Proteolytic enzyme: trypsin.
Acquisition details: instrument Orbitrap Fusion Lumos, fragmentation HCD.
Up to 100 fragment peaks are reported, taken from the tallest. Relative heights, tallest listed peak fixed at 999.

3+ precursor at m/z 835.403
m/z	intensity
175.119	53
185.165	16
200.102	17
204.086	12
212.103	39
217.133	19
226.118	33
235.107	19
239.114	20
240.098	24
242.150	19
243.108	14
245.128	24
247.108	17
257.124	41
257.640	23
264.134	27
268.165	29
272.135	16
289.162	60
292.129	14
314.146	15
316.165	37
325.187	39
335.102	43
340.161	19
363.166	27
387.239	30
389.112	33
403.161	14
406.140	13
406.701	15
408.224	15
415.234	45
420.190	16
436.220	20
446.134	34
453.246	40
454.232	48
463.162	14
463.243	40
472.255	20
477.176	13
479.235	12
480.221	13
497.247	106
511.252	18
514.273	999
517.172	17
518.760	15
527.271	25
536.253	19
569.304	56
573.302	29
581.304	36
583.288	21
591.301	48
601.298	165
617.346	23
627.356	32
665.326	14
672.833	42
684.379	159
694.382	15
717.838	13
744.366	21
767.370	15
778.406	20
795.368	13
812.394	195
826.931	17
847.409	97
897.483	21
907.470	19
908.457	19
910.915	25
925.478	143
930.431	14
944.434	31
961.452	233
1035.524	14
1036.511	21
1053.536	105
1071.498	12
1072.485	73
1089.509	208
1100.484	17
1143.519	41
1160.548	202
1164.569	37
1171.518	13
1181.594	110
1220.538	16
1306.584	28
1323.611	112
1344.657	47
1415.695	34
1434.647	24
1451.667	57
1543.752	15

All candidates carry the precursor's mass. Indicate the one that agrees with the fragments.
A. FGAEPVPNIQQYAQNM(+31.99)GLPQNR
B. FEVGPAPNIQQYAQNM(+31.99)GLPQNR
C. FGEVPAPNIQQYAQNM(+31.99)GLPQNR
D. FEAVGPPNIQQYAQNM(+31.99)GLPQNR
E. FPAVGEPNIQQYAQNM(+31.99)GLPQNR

Final answer: E, FPAVGEPNIQQYAQNM(+31.99)GLPQNR. b and y ions matched in the spectrum: 20 for A, 21 for B, 21 for C, 20 for D and 24 for E.

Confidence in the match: 85%
Next best: PFAVGEPNIQQYAQNM(+31.99)GLPQNR [5%]
Ion assignments, assuming the first: 175.12 y1 | 200.10 internal AQ | 212.10 internal PN | 217.13 a2 | 226.12 internal PQ | 235.11 internal YA | 242.15 internal IQ | 243.11 internal QN | 245.13 b2 | 257.12 internal QQ | 257.64 y4(2+) | 264.13 internal QY-CO | 268.17 internal PAV | 272.14 y2-NH3 | 289.16 y2 | 292.13 internal QY | 314.15 internal AQN | 316.17 b3 | 325.19 internal PNI | 335.10 internal NM(+31.99)G | 340.16 internal PQN | 363.17 internal QYA | 387.24 a4 | 406.14 internal QNM(+31.99) | 415.23 b4 | 420.19 internal QQY | 453.25 internal PNIQ | 454.23 internal EPNI | 463.16 internal QNM(+31.99)G | 472.26 b5 | 477.18 internal AQNM(+31.99) | 497.25 y4-NH3 | 514.27 y4 | 573.30 a6 | 581.30 internal PNIQQ | 583.29 b6-H2O | 601.30 b6 | 627.36 y5 | 684.38 y6 | 744.37 internal PNIQQY | 795.37 b8-NH3 | 812.39 b8 | 847.41 y7 | 897.48 a9 | 907.47 b9-H2O | 908.46 b9-NH3 | 925.48 b9 | 944.43 y8-NH3 | 961.45 y8 | 1035.52 b10-H2O | 1036.51 b10-NH3 | 1053.54 b10 | 1072.49 y9-NH3 | 1089.51 y9 | 1143.52 y10-NH3 | 1160.55 y10 | 1164.57 b11-NH3 | 1181.59 b11 | 1306.58 y11-NH3 | 1323.61 y11 | 1344.66 b12 | 1415.70 b13 | 1434.65 y12-NH3 | 1451.67 y12 | 1543.75 b14